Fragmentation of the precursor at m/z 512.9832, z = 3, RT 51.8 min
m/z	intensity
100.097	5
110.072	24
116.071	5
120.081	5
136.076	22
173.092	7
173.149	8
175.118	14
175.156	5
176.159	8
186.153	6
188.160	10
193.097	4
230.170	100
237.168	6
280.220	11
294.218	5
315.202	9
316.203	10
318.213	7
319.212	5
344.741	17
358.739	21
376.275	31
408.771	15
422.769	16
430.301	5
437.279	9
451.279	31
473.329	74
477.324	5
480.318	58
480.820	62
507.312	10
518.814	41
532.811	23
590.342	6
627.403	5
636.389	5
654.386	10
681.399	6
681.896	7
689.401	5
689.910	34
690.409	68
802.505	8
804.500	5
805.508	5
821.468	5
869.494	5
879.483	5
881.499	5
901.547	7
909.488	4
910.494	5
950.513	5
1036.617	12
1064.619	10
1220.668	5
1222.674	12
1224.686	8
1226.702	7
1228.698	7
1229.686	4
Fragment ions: 376.28 = y1, 473.33 = y2, 237.17 = y2(2+), 636.39 = y3, 821.47 = y5, 950.51 = y6, 294.22 = b1(2+), 358.74 = b2(2+), 422.77 = b3(2+), 901.55 = b4, 451.28 = b4(2+), 1064.62 = b5, 532.81 = b5(2+), 1036.62 = a5, 507.31 = precursor-NH3(3+), 136.08 = imm(Y), 230.17 = cleaved tag
Suggested sequence: [TMT6plex]-K[TMT6plex]EQGYPK[TMT6plex]
Confidence: firm, 99%
Modifications: a TMT 6/10/11-plex tag on the N-terminus, a TMT 6/10/11-plex tag on K1 and a TMT 6/10/11-plex tag on K7 | Precursor mass error: -0.2 ppm | Intensity explained: 40% | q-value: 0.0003 | Precursor neutral mass: 1535.928 Da | Residues whose order the peaks leave open: none

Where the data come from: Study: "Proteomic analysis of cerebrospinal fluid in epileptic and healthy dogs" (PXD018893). The sample material stems from Canis lupus familiaris. Cerebrospinal fluid proteomes of healthy dogs, dogs with idiopathic epilepsy with or without antiepileptic medication, and dogs with seizures due to structural brain abnormalities were compared. Individual samples were TMT-labelled and multiplexed with a pooled internal standard. The sample: material: cerebrospinal fluid. The proteins underwent trypsin digestion. Run on Q Exactive Plus.